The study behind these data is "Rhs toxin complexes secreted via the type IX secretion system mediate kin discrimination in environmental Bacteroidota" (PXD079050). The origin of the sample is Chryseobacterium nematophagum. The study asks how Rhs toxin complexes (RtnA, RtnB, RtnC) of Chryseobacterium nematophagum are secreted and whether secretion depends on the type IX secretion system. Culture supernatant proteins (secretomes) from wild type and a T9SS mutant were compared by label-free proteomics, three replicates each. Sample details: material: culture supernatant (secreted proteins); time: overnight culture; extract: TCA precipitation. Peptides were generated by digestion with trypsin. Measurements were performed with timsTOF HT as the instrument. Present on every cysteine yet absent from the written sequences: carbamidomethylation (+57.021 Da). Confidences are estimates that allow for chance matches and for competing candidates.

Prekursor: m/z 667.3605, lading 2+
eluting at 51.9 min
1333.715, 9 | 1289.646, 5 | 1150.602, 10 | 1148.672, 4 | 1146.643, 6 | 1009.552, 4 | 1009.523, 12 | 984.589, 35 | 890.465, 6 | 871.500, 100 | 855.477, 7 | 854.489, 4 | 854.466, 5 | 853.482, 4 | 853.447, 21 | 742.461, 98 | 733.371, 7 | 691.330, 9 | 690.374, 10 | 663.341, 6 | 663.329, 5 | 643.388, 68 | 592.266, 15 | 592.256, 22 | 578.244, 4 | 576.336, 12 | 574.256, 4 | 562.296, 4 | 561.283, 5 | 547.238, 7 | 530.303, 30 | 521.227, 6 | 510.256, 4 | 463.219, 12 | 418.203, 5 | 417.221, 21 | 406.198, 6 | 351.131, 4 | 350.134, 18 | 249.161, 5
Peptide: ADYLEVLLNQR
Estimated confidence: 0.99
Precursor error: +2.0 ppm; Bonds covered: 6 of 10; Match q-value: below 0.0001; Measured neutral mass: 1332.706 Da; Order not shown by the fragments: A1-Y3, N9-R11
Identified fragments: 350.134 -> b3, 406.198 -> internal YLE, 417.221 -> y3, 463.219 -> b4, 521.227 -> internal DYLE, 530.303 -> y4, 574.256 -> b5-H2O, 592.266 -> b5, 643.388 -> y5, 691.330 -> b6, 742.461 -> y6, 853.482 -> y7-H2O, 854.466 -> y7-NH3, 854.489 -> y7-H2O M+1, 871.500 -> y7, 984.589 -> y8, 1333.715 -> precursor